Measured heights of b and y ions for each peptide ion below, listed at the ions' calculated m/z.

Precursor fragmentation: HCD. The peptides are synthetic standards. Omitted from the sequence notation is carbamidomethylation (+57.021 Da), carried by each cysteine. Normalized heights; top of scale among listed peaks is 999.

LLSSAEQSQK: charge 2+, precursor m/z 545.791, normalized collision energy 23
147.113 20 y1
227.175 559 b2
314.207 80 b3
362.203 40 y3
432.707 120 y8(2+)
472.277 20 b5
489.249 70 y9(2+)
490.262 30 y4
601.319 10 b6
619.305 80 y5
690.342 80 y6
777.374 130 y7
864.406 999 y8
977.490 50 y9

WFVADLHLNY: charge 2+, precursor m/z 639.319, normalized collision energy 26
182.081 90 y1
296.124 60 y2
334.155 669 b2
409.208 20 y3
433.223 150 b3
504.261 20 b4
546.267 110 y4
548.782 50 b9(2+)
619.287 20 b5
659.351 140 y5
774.378 110 y6
845.415 519 y7
869.430 30 b7
944.484 999 y8
982.515 40 b8
1091.552 270 y9
1096.557 30 b9

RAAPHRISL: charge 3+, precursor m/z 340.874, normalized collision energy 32
110.071 260 Imm-H
132.102 100 y1
219.134 90 y2
228.146 280 b2
267.151 80 b5(2+)
299.183 999 b3
313.193 40 y5(2+)
345.201 390 b6(2+)
361.719 50 y6(2+)
396.235 190 b4
397.238 40 y7(2+)
401.743 30 b7(2+)
445.259 60 b8(2+)
488.319 270 y4
533.294 100 b5
625.378 390 y5
722.431 70 y6
793.468 10 y7
864.505 10 y8

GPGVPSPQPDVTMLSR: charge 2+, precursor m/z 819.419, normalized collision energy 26
155.081 40 b2
175.119 10 y1
212.103 130 b3
311.171 509 b4
408.224 30 b5
495.256 80 b6
572.295 370 y10(2+)
607.323 30 y5
615.811 40 y11(2+)
664.337 899 y12(2+)
706.392 40 y6
713.872 30 y13(2+)
720.367 40 b8
790.909 20 y15(2+)
918.471 220 y8
932.447 20 b10
1046.530 20 y9
1143.583 180 y10
1230.615 50 y11
1327.667 999 y12

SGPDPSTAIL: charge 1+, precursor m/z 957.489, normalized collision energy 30
242.114 120 b3
417.271 70 y4
454.193 270 b5
541.225 210 b6
601.356 749 y6
642.273 350 b7
713.310 999 b8
813.435 190 y8
826.394 500 b9

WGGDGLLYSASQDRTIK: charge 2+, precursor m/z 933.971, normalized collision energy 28
416.156 400 b4
517.346 400 y4
586.262 400 b6
699.346 400 b7
726.396 799 y13(2+)
812.420 400 y15(2+)
840.931 400 y16(2+)
847.463 400 y7
918.500 400 y8
1005.532 999 y9
1168.596 999 y10
1281.680 599 y11

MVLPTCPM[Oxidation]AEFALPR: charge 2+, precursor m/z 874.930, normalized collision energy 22
231.116 150 b2
272.172 70 y2
344.200 70 b3
604.284 20 y10(2+)
702.331 30 b6
703.334 999 y12(2+)
759.876 310 y13(2+)
1047.529 120 y9
1207.560 30 y10
1308.608 20 y11
1405.660 200 y12
1477.689 20 b13
1518.744 10 y13

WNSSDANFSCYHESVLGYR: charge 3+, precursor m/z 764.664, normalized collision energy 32
175.119 418 y1
301.130 377 b2
388.162 112 b3
395.204 489 y3
480.749 173 y8(2+)
508.288 449 y4
562.280 102 y9(2+)
642.296 357 y10(2+)
685.812 642 y11(2+)
694.388 999 y6
759.346 673 y12(2+)
816.367 438 y13(2+)
823.431 958 y7
851.886 662 y14(2+)
952.915 560 y16(2+)
960.490 918 y8
996.431 673 y17(2+)
1053.453 184 y18(2+)
1123.553 489 y9
1283.584 530 y10
1370.616 816 y11
1517.684 336 y12

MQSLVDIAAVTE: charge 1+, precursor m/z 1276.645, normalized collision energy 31
249.108 110 y2
260.106 999 b2
347.138 619 b3
460.222 360 b4
559.291 310 b5
674.318 729 b6
787.402 250 b7
858.439 220 b8
929.476 360 b9

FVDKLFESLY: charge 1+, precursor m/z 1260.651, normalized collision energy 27
247.144 60 b2
362.171 90 b3
490.266 310 b4
603.350 859 b5
750.419 609 b6
879.461 829 b7
899.487 140 y7
966.493 490 b8
1014.514 140 y8
1079.577 999 b9
1113.583 30 y9

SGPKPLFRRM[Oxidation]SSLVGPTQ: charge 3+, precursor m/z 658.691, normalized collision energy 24
145.061 21 b2
147.076 999 y1
242.114 21 b3
248.124 63 y2
345.177 189 y3
370.208 11 b4
402.198 231 y4
501.267 42 y5
520.312 21 b9(2+)
624.330 11 y11(2+)
737.403 63 b13(2+)
786.938 358 b14(2+)
802.932 284 y14(2+)
815.448 505 b15(2+)
863.975 21 b16(2+)
866.980 21 y15(2+)
883.515 53 b8
914.499 683 b17(2+)
915.506 252 y16(2+)

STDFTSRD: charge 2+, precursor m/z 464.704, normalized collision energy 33
189.087 210 b2
304.114 100 b3
377.178 180 y3
478.226 490 y4
625.294 729 y5
740.321 999 y6
841.369 40 y7